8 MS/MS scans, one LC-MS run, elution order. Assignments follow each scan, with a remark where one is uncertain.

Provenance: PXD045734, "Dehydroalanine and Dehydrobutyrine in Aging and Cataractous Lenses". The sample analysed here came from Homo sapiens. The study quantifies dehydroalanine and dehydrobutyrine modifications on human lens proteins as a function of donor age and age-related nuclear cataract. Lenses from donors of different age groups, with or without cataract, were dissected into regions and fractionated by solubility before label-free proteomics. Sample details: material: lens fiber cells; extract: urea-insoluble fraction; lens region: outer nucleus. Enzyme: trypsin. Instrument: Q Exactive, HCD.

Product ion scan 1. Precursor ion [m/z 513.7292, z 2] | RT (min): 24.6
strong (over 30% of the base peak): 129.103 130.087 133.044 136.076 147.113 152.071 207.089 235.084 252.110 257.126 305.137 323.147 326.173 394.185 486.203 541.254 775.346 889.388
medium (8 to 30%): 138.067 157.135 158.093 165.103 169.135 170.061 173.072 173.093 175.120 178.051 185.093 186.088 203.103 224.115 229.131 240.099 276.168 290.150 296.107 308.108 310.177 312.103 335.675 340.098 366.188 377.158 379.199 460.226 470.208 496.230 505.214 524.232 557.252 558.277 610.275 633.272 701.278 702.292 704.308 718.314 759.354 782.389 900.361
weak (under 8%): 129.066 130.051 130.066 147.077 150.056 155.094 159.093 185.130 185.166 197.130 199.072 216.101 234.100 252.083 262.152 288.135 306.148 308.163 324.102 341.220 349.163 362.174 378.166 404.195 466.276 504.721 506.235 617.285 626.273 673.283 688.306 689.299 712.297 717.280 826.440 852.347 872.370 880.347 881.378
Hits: unidentified

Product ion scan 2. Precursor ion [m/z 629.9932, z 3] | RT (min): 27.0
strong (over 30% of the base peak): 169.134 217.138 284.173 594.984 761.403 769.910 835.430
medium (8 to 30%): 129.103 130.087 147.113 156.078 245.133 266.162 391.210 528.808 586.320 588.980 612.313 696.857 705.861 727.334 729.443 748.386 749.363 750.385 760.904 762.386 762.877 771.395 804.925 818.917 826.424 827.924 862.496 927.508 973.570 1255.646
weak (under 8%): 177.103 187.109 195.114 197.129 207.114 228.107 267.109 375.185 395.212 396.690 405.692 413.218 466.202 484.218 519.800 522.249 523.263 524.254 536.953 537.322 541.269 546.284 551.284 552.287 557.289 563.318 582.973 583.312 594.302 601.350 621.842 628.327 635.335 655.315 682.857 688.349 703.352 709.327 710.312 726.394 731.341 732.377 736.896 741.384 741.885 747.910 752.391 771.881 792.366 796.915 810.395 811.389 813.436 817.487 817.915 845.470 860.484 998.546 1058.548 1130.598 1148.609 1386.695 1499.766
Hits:
1. LMSFRPIKM[Carbamidomethyl]DAQEHK 65%
2. LMSFRPIK[Carbamidomethyl]MDAQEHK 5%
Assignments, taking the likeliest candidate:
y1+: 147.113
y2+: 284.173
y3+: 413.218
y3++: 207.114
y4+: 541.269
y5+: 612.313
y6+: 727.334
y8++: 522.249
b2+: 245.133
b5+: 635.335
b6+: 732.377
b7+: 845.470
b8+: 973.570
y1-H2O+: 129.103
y1-NH3+: 130.087
y2-H2O+: 266.162
y3-H2O+: 395.212
y4-H2O+: 523.263
y4-NH3+: 524.254
y5-H2O+: 594.302
y6-H2O+: 709.327
y6-NH3+: 710.312
y11-NH3++: 696.857
y12-H2O++: 769.910
a2+: 217.138
int SFR: 391.210

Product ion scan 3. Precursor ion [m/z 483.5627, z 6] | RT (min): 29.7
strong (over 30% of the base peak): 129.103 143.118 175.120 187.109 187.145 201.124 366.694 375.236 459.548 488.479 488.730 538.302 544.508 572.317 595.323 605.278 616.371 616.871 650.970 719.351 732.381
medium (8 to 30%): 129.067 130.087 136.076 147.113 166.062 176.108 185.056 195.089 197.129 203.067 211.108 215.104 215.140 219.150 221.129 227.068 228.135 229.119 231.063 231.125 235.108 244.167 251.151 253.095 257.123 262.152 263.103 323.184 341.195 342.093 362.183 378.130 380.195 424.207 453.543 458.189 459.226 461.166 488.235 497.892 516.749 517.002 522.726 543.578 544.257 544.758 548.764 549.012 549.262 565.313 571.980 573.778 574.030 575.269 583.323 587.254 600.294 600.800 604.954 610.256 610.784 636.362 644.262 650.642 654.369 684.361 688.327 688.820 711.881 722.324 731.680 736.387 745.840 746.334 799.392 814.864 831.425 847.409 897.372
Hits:
1. VQDDFVEIHGKHN[Deamidated]ERQ[Deamidated]DDHGYISR 75%
2. VQDDFVEIHGKHN[Deamidated]ERQDDHGYISR picked at isotope +1 10%
Assignments, taking the likeliest candidate:
y1+: 175.120
y2+: 262.152
y3+: 375.236
y4+: 538.302
y5+: 595.323
y6+: 732.381
y6++: 366.694
y7+: 847.409
y7++: 424.207
y11++: 688.820
y11+++: 459.548
y12++: 746.334
y12+++: 497.892
y13++: 814.864
y13+++: 543.578
y15+++: 605.278
y16+++: 650.970
y18+++: 731.680
b2+: 228.135
b4+: 458.189
b18+++: 722.324
b2-NH3+: 211.108
b5-H2O+: 587.254
int HGK: 323.184
int EIH-H2O: 362.183
int DDF: 378.130
int EIH: 380.195
immonium Y: 136.076

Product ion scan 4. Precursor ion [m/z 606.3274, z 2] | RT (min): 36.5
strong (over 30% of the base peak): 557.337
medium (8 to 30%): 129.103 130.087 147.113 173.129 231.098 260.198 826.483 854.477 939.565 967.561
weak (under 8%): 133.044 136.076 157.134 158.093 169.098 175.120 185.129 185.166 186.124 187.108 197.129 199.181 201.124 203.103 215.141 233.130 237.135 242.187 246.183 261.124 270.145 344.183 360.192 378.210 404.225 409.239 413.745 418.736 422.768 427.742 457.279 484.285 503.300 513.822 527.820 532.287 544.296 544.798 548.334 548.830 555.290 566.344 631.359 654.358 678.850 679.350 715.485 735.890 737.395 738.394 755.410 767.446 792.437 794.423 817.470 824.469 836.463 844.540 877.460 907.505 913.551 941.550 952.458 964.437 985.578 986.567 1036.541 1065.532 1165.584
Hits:
1. SIS[Phospho]ERLSVLK 99%
Assignments:
y1+: 147.113
y2+: 260.198
y6+: 715.485
y7++: 422.768
b2+: 201.124
b8+: 952.458
b9+: 1065.532
y1-H2O+: 129.103
y1-NH3+: 130.087
y2-H2O+: 242.187
y8-H3PO4+: 913.551
y8-H3PO4++: 457.279
y9-H3PO4++: 513.822
b3-H3PO4+: 270.145
b5-H3PO4+: 555.290
b7-H3PO4+: 755.410
b7-H3PO4++: 378.210
b8-H3PO4+: 854.477
b8-H3PO4++: 427.742
b9-H3PO4+: 967.561
b9-H3PO4++: 484.285
a2+: 173.129
prec-H3PO4++: 557.337
int SV-H2O: 169.098
int SV: 187.108

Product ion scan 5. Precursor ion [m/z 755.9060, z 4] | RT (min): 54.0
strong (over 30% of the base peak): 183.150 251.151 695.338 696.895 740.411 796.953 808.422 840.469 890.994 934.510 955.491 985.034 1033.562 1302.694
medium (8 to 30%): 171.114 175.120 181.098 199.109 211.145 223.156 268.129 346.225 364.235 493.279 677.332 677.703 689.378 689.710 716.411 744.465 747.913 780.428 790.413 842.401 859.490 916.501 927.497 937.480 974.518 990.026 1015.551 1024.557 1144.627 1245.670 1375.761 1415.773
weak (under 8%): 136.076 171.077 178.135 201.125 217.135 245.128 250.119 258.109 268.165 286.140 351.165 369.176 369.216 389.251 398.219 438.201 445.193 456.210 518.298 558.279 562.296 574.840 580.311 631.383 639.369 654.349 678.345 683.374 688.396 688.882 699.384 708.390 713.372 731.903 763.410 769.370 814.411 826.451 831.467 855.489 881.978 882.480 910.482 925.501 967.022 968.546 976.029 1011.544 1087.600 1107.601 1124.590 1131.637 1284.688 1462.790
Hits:
1. HLLESDLFPTSTSLSPFYLRPPSFLR 99%
Assignments:
y1+: 175.120
y6+: 716.411
y9++: 574.840
y11++: 696.895
y12++: 740.411
y13++: 796.953
y14++: 840.469
y15++: 890.994
y16++: 934.510
y17++: 985.034
y18++: 1033.562
y18+++: 689.378
b2+: 251.151
b3+: 364.235
b4+: 493.279
b5+: 580.311
b6+: 695.338
b7+: 808.422
b8+: 955.491
y6-NH3+: 699.384
y7-NH3+: 855.489
y9-NH3+: 1131.637
y10-H2O++: 639.369
y11-NH3+: 1375.761
y12-NH3+: 1462.790
y12-NH3++: 731.903
y14-H2O++: 831.467
y15-NH3++: 882.480
y16-H2O++: 925.501
y17-H2O++: 976.029
y18-H2O++: 1024.557
b3-H2O+: 346.225
b5-H2O+: 562.296
b6-H2O+: 677.332
b7-H2O+: 790.413
b8-H2O+: 937.480
a2+: 223.156
a7+: 780.428
a8+: 927.497
int PT-CO: 171.114
int PT-H2O: 181.098
int PT: 199.109
int SL: 201.125
int FP-CO: 217.135
int FP: 245.128
int PTS-H2O: 268.129
int PTS: 286.140
int LESD: 445.193
immonium Y: 136.076
y18+++ M+1: 689.710

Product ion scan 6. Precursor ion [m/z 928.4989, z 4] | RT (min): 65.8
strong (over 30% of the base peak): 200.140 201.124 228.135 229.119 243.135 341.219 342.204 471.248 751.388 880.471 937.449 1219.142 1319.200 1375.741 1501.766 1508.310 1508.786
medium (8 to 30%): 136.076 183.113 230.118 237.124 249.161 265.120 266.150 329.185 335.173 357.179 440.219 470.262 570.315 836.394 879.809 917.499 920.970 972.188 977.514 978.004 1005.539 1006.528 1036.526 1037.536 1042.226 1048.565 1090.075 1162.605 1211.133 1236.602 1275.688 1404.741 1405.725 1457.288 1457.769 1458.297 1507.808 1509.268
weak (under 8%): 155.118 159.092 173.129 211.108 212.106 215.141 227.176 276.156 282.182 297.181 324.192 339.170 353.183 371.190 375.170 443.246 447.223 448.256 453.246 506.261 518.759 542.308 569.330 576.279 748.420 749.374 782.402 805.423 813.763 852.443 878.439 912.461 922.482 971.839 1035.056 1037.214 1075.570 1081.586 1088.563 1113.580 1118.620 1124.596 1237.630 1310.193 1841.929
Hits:
1. NLLEVQTYISILQ[Deamidated]QIIHTTPPASIVTSGMREEK 60%
2. NLLEVQTYISILQQ[Deamidated]IIHTTPPASIVTSGMREEK 40%
Assignments, taking the likeliest candidate:
y2+: 276.156
y6+: 749.374
y7+: 836.394
y8+: 937.449
y9+: 1036.526
y9++: 518.759
y13+: 1404.741
y14+: 1501.766
y14++: 751.388
y16++: 852.443
y17++: 920.970
y18++: 977.514
y21++: 1162.605
y22++: 1219.142
y23++: 1275.688
y24++: 1319.200
y24+++: 879.809
y25++: 1375.741
y25+++: 917.499
y26++: 1457.288
y26+++: 971.839
y27++: 1507.808
y27+++: 1005.539
b2+: 228.135
b3+: 341.219
b4+: 470.262
b5+: 569.330
y17-NH3++: 912.461
y24-H2O++: 1310.193
b2-NH3+: 211.108
b3-NH3+: 324.192
a2+: 200.140
int IS-CO: 173.129
int IS-H2O: 183.113
int IS: 201.124
int LE-CO: 215.141
int LL: 227.176
int EV: 229.119
int TY-CO: 237.124
int LE: 243.135
int TY: 265.120
int PPA: 266.150
int VQT: 329.185
int EVQ-H2O: 339.170
int LEV: 342.204
int PPAS: 353.183
int EVQ: 357.179
int IHTT: 453.246
int QTYI: 506.261
immonium Y: 136.076
y9+ M+1: 1037.536
y27++ M+1: 1508.310

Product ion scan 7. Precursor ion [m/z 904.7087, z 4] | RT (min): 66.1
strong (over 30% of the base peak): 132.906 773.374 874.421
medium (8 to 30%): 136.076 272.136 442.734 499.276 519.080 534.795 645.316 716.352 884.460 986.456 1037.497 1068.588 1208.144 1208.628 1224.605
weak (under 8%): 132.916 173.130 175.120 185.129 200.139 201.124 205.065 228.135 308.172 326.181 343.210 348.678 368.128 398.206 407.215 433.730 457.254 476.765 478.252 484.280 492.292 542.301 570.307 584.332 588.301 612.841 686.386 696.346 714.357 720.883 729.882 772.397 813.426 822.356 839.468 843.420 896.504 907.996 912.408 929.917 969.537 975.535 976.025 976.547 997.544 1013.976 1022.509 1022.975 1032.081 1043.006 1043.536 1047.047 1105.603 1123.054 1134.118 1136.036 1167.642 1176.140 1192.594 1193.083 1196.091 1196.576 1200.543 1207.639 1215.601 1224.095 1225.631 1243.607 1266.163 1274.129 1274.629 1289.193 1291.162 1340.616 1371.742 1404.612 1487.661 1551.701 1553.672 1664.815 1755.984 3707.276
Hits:
1. RN[Deamidated]GQLGSVALAVGFSLALGHLFGM[Oxidation]YYTGAGMNPAR picked at isotope +2 90%
Assignments:
y1+: 175.120
y3+: 343.210
y4+: 457.254
y5+: 588.301
y6+: 645.316
y7+: 716.352
y8+: 773.374
y9+: 874.421
y10+: 1037.497
y11+: 1200.543
y13+: 1404.612
y14+: 1551.701
y17++: 929.917
y18++: 986.456
y23++: 1224.095
b2+: 272.136
b5+: 570.307
b7+: 714.357
b8+: 813.426
b8++: 407.215
b9+: 884.460
b9++: 442.734
b10+: 997.544
b10++: 499.276
b11+: 1068.588
b11++: 534.795
b12+: 1167.642
b12++: 584.332
b13++: 612.841
b14+: 1371.742
b14++: 686.386
b15++: 729.882
b18+: 1755.984
b20++: 975.535
b21++: 1032.081
b22++: 1105.603
b23++: 1134.118
b24++: 1207.639
y3-NH3+: 326.181
y13-CH4SO+: 1340.616
b7-H2O+: 696.346
b7-H2O++: 348.678
b8-H2O++: 398.206
b9-H2O++: 433.730
b15-H2O++: 720.883
int SL-CO: 173.130
int AL: 185.129
int SL: 201.124
int GM[Oxidation]: 205.065
int AVG: 228.135
int LGH: 308.172
int GM[Oxidation]Y: 368.128
immonium Y: 136.076
b24++ M+1: 1208.144
y23++ M+1: 1224.605

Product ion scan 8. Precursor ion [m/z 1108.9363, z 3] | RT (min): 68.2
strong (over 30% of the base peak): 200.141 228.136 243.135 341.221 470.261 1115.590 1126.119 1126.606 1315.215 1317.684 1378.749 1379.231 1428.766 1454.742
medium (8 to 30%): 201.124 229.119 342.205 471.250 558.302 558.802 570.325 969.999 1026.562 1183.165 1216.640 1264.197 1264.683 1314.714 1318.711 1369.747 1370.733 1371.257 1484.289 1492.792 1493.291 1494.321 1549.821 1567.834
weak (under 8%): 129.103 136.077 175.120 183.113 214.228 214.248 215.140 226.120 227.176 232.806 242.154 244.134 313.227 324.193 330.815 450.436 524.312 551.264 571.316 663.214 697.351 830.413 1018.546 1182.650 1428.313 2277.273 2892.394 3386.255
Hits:
1. NLLEVQTYISILQ[Deamidated]QIIHTTPPASIVTSGMR 55%
2. NLLEVQTYISILQQ[Deamidated]IIHTTPPASIVTSGMR 40%
Assignments, taking the likeliest candidate:
y1+: 175.120
y5+: 551.264
y10+: 1018.546
y11+: 1115.590
y11++: 558.302
y12+: 1216.640
y13+: 1317.684
y14+: 1454.742
y15+: 1567.834
y21++: 1126.119
y22++: 1182.650
y23++: 1264.197
y24++: 1314.714
y25++: 1378.749
y27++: 1492.792
b2+: 228.136
b3+: 341.221
b4+: 470.261
y15-H2O+: 1549.821
y25-H2O++: 1369.747
y27-NH3++: 1484.289
b3-NH3+: 324.193
a2+: 200.141
a3+: 313.227
int IS-H2O: 183.113
int IS: 201.124
int LE-CO: 215.140
int LL: 227.176
int EV: 229.119
int QI: 242.154
int LE: 243.135
int LEV: 342.205
immonium Y: 136.077
y11++ M+1: 558.802
y24++ M+1: 1315.215
y27++ M+1: 1493.291